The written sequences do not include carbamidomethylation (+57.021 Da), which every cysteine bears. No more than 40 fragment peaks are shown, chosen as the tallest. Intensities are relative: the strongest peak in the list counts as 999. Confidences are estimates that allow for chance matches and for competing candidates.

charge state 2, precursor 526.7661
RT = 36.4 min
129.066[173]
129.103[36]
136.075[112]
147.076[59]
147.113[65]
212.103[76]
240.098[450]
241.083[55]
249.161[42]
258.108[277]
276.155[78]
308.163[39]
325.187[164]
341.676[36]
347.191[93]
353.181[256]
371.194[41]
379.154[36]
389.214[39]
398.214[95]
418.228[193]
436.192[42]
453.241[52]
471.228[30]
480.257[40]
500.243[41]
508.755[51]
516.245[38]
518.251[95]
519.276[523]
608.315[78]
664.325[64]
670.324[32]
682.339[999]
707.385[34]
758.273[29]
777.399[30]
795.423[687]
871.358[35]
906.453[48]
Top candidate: EQLYTAAEK (confidence 0.50) / EQIYTAAEK (confidence 0.50)
The I/L forms fit the peaks equally well.
Observed mass: 1051.518 Da
Interpreted peaks under the best match:
- 129.103: y1-H2O
- 136.075: Y immonium
- 147.113: y1
- 240.098: b2-H2O
- 241.083: b2-NH3
- 258.108: b2
- 276.155: y2
- 341.676: y6^2
- 347.191: y3
- 353.181: b3-H2O
- 371.194: b3
- 389.214: y7-H2O^2
- 398.214: y7^2
- 418.228: y4
- 453.241: y8-H2O^2
- 516.245: b4-H2O
- 518.251: prec-NH3^2
- 519.276: y5
- 664.325: y6-H2O
- 682.339: y6
- 795.423: y7
- 906.453: y8-NH3

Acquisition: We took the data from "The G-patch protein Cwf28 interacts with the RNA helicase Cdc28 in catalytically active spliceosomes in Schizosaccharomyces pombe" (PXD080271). The analysed material came from Schizosaccharomyces pombe. Conditions of this sample: strain: h- cwf28-TAP::KanMX4; genotype: Cwf28 C-terminally TAP-tagged; material: tandem affinity purification eluate from cells; treatment: bait: Cwf28-TAP; medium: YE + 5S, 32 °C; extract: tandem affinity purification, tryptic digest. Protein digestion was performed with trypsin. Spectra were recorded on LTQ Orbitrap Elite using HCD fragmentation.